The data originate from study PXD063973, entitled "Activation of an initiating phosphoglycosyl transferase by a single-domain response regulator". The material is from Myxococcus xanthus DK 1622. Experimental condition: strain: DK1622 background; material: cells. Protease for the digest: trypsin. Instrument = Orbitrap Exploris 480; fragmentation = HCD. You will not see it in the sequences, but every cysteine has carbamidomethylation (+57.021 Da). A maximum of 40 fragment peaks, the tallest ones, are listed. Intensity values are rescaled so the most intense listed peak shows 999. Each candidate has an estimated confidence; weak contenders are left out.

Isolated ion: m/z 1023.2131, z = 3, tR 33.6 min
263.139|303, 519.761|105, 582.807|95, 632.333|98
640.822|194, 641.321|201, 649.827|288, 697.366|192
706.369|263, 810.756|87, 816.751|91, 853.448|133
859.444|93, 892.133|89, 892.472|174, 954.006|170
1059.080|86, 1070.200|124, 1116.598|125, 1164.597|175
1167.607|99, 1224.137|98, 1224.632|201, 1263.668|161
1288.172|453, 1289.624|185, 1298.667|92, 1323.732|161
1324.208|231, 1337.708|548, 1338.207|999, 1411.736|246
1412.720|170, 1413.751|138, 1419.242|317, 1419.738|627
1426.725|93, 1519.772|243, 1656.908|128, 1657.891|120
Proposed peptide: LEPSRPFAANNTLPLERPIDNTQVYVL (confidence 0.90)
PTMs: none
Precursor error: +1.2 ppm
Matched intensity: 68%
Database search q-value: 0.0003
Protein: Non-ribosomal peptide synthase (MXAN_4598, Q1D3K7)
Location: 762-788
Taxon: Myxococcus xanthus
Fragment matches: [(263.14, "int. VY"), (640.82, "b12-H2O^2"), (641.32, "b12-NH3^2"), (649.83, "b12^2"), (697.37, "b13-H2O^2"), (706.37, "b13^2"), (954.01, "b17^2"), (1059.08, "b19^2"), (1116.60, "b20^2"), (1164.60, "b21-H2O^2"), (1224.14, "b22^2"), (1224.63, "b22^2+i"), (1288.17, "b23^2"), (1298.67, "b12"), (1337.71, "b24^2"), (1338.21, "b24^2+i"), (1411.74, "b13"), (1419.24, "b25^2"), (1419.74, "b25^2+i"), (1656.91, "y14")]